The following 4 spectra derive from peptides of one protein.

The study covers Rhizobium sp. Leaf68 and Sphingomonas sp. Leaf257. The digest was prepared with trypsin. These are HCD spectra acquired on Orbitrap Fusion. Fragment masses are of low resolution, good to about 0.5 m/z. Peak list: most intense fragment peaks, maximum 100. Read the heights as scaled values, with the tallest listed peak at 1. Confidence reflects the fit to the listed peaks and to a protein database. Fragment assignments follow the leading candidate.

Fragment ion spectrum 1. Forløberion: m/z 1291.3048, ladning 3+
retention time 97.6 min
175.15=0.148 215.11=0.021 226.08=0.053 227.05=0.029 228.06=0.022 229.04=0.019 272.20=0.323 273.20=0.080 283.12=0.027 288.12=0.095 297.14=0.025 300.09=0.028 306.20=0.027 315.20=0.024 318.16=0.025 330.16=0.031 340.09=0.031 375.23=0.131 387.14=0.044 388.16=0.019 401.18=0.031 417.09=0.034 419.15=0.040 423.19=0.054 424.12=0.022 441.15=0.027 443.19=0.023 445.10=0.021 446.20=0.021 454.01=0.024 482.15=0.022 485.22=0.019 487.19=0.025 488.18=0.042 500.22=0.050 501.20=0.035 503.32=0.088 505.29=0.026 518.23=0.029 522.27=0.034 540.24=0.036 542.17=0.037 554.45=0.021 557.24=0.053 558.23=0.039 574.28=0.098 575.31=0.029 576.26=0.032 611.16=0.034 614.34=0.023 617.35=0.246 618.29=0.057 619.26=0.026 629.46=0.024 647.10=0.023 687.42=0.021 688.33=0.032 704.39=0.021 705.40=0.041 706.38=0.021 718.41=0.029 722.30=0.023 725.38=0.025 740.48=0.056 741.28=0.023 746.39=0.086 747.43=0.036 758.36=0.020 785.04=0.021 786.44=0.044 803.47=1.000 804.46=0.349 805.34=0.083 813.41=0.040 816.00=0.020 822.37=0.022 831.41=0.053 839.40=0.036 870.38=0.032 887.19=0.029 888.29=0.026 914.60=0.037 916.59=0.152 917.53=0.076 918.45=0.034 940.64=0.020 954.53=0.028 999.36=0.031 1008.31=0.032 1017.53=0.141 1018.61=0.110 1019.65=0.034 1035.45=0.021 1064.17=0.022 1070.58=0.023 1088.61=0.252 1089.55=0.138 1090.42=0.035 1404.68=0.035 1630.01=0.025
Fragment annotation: 175.15 y1 | 288.12 y2 | 375.23 y3 | 503.32 y4 | 617.35 y5 | 746.39 y6 | 803.47 y7 | 916.59 y8 | 1017.53 y9 | 1088.61 y10 | 419.15 b4 | 518.23 b5 | 718.41 b7 | 831.41 b8 | 1404.68 b13 | 786.44 y7-NH3 | 1070.58 y10-H2O | 401.18 b4-H2O | 500.22 b5-H2O | 813.41 b8-H2O | 618.29 y5+i | 747.43 y6+i | 804.46 y7+i | 917.53 y8+i | 1018.61 y9+i | 1089.55 y10+i
Peptide: TSDDVEALKNEAMPQGGTVAEVLTNNVATIGENQSLR, 99%

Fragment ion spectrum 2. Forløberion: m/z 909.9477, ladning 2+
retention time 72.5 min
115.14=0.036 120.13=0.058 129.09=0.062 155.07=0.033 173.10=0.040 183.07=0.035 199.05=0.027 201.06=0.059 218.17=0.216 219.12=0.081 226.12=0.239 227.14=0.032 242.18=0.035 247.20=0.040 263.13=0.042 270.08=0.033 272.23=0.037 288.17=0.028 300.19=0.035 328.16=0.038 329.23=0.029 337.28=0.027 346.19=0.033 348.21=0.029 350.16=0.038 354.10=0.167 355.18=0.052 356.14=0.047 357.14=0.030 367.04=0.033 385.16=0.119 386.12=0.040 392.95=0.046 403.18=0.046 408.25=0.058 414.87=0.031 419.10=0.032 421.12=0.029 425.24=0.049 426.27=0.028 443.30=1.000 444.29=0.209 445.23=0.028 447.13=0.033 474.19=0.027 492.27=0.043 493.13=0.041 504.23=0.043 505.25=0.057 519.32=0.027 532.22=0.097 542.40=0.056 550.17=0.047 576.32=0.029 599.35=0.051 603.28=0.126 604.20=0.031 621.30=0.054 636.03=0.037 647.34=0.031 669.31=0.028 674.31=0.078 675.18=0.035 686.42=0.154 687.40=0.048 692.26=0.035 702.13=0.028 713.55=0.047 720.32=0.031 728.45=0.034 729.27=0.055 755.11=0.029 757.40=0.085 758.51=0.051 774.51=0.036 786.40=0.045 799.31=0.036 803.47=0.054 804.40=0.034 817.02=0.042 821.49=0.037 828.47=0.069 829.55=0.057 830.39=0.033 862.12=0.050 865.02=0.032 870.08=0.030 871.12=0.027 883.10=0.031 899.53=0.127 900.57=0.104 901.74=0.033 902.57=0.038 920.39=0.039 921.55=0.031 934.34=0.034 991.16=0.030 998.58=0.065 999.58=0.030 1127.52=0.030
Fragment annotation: 218.17 y2 | 346.19 y3 | 443.30 y4 | 542.40 y5 | 599.35 y6 | 686.42 y7 | 757.40 y8 | 828.47 y9 | 899.53 y10 | 998.58 y11 | 1127.52 y12 | 201.06 b2 | 288.17 b3 | 403.18 b4 | 550.17 b5 | 621.30 b6 | 692.26 b7 | 920.39 b9 | 425.24 y4-H2O | 183.07 b2-H2O | 270.08 b3-H2O | 385.16 b4-H2O | 532.22 b5-H2O | 603.28 b6-H2O | 674.31 b7-H2O | 173.10 a2 | 120.13 Imm-F | 386.12 b4-H2O+i | 444.29 y4+i | 604.20 b6-H2O+i | 675.18 b7-H2O+i | 687.40 y7+i | 758.51 y8+i | 999.58 y11+i
Peptide: EASDFAAEVAAASGVPQKA, 99%

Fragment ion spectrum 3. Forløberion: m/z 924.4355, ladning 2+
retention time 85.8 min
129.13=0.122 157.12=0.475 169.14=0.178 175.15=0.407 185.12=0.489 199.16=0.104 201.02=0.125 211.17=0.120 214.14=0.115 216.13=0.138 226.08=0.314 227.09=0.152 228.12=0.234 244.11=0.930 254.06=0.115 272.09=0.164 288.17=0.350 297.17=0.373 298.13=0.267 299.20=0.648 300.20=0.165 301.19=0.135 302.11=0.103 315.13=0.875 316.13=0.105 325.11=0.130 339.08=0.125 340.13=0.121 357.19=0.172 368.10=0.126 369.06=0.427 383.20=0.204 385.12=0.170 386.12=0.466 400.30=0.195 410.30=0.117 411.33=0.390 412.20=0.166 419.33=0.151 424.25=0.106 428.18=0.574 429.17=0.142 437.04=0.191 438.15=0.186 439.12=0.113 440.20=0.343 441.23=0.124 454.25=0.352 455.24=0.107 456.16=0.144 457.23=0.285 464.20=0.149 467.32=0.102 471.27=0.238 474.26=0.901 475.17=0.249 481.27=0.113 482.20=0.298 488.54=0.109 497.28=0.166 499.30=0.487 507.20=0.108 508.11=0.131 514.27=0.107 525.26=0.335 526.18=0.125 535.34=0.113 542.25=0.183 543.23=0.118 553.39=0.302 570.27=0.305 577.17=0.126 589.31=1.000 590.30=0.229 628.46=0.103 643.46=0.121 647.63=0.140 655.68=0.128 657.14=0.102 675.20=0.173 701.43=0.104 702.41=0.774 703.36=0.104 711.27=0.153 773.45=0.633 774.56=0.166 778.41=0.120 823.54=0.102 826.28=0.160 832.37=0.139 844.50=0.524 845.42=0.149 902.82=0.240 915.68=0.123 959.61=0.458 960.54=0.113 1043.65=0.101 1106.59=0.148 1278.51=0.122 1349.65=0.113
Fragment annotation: 175.15 y1 | 288.17 y2 | 474.26 y3 | 589.31 y4 | 702.41 y5 | 773.45 y6 | 844.50 y7 | 959.61 y8 | 1106.59 y9 | 1278.51 y11 | 1349.65 y12 | 832.37 y15^2 | 185.12 b2 | 299.20 b3 | 428.18 b4 | 499.30 b5 | 570.27 b6 | 457.23 y3-NH3 | 410.30 b4-H2O | 481.27 b5-H2O | 482.20 b5-NH3 | 157.12 a2 | 400.30 a4 | 471.27 a5 | 542.25 a6 | 915.68 parent-H2O^2 | 429.17 b4+i | 475.17 y3+i | 590.30 y4+i | 703.36 y5+i | 774.56 y6+i | 845.42 y7+i | 960.54 y8+i
Peptide: ALNEAAGDM(ox)DAALDWLR, 99%

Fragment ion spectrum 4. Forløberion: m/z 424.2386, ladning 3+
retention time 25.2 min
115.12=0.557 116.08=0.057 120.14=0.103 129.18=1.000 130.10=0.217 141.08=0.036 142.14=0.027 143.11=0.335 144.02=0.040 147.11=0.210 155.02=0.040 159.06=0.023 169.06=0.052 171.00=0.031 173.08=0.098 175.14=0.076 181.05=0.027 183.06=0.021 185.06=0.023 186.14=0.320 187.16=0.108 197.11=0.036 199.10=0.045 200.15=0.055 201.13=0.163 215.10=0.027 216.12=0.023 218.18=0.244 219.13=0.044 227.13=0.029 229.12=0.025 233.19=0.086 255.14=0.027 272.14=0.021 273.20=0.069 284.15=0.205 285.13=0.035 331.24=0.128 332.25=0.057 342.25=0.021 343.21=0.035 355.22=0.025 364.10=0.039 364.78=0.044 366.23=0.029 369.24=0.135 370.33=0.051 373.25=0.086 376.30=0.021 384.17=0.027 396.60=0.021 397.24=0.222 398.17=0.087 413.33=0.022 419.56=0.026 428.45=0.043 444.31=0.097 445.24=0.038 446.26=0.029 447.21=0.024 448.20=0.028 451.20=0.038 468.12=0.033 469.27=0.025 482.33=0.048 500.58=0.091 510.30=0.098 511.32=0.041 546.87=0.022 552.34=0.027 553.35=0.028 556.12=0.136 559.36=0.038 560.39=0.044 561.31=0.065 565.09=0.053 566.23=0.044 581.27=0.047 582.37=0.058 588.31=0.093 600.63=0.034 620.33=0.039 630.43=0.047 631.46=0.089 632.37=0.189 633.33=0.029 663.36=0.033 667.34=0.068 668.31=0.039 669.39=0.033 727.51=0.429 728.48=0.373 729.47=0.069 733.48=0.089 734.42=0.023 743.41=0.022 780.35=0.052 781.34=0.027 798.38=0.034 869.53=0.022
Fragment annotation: 147.11 y1 | 218.18 y2 | 331.24 y3 | 444.31 y4 | 559.36 y5 | 630.43 y6 | 727.51 y7 | 500.58 y10^2 | 143.11 b2 | 272.14 b3 | 129.18 y1-H2O | 201.13 y2-NH3 | 115.12 a2 | 445.24 y4+i
Peptide: AAESGKPADIIAK, 99%

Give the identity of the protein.
Elongation factor Ts (tsf, A0A7Y7QWZ3, Sphingomonas sanguinis).

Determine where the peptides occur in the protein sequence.
ALNEAAGDMDAALDWLR (26-42), TSDDVEALKNEAMPQGGTVAEVLTNNVATIGENQSLR (103-139), AAESGKPADIIAK (221-233), EASDFAAEVAAASGVPQKA (293-311).

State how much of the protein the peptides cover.
In residues: 86 of 311, or 28%.